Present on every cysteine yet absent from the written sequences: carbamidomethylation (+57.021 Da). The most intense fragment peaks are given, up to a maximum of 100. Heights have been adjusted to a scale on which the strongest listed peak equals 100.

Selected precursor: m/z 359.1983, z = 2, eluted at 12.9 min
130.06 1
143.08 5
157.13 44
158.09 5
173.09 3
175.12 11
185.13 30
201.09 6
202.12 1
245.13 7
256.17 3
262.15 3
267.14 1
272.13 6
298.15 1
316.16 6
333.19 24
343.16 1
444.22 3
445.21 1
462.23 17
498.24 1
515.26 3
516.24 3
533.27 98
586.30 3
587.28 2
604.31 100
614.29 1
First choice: IAAEASR, confident
Formula: C29H52N10O11; Calculated monoisotopic mass: 716.3817 Da; Intensity explained: 99%; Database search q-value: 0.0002; Taxon: Trichoplusia ni; Measured neutral mass: 716.382 Da; Residues whose order the peaks leave open: none
Peak labels: [(604.31, "y6"), (533.27, "y5"), (157.13, "a2"), (185.13, "b2"), (333.19, "y3"), (462.23, "y4"), (175.12, "y1"), (245.13, "y2-NH3"), (201.09, "int AE"), (316.16, "y3-NH3"), (272.13, "int AAE"), (143.08, "int AA"), (158.09, "y1-NH3"), (444.22, "y4-H2O"), (515.26, "y5-H2O"), (173.09, "int AE-CO"), (586.30, "y6-H2O"), (262.15, "y2"), (256.17, "b3"), (516.24, "y5-NH3"), (587.28, "y6-NH3"), (343.16, "int AAEA"), (267.14, "y5++"), (445.21, "y4-NH3")]

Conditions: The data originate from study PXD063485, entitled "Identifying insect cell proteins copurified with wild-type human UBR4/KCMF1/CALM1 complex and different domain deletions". The biological material was derived from Trichoplusia ni. The sample: strain: High Five cells; material: purified recombinant human UBR4/KCMF1/CALM1 complex with copurified insect proteins; extract: HisTrap affinity and size-exclusion purification. For digestion, trypsin was used. Instrument = Orbitrap Exploris 480; fragmentation = HCD.